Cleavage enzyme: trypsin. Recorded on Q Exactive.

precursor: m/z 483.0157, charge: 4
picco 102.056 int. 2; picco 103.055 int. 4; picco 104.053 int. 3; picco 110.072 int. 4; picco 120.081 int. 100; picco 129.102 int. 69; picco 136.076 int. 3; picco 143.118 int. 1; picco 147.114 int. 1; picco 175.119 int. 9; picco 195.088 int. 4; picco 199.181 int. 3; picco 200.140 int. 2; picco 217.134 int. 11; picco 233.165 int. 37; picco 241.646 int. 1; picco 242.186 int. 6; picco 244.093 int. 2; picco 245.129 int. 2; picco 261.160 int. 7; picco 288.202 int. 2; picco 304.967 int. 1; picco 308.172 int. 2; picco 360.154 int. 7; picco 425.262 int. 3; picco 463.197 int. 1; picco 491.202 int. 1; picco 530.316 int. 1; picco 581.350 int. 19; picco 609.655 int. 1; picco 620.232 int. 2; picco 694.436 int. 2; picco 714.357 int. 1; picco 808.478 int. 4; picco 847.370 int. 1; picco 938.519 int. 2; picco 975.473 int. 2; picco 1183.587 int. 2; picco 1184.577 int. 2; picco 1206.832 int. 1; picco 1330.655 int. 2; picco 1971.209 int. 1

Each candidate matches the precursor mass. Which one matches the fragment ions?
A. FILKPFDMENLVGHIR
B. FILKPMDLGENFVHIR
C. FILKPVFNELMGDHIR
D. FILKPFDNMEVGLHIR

Answer: A

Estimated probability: 0.99
Ion assignments:
mz,ion
175.119,y1
288.202,y2
425.262,y3
241.646,y4++
581.350,y5
694.436,y6
808.478,y7
1183.587,y10
1330.655,y11
714.357,y12++
261.160,b2
233.165,a2
195.088,internal-GH
217.134,internal-PF-CO
242.186,internal-LK
244.093,internal-EN
245.129,internal-PF
308.172,internal-GHI
360.154,internal-PFD
102.056,Imm-E
104.053,Imm-M
110.072,Imm-H
120.081,Imm-F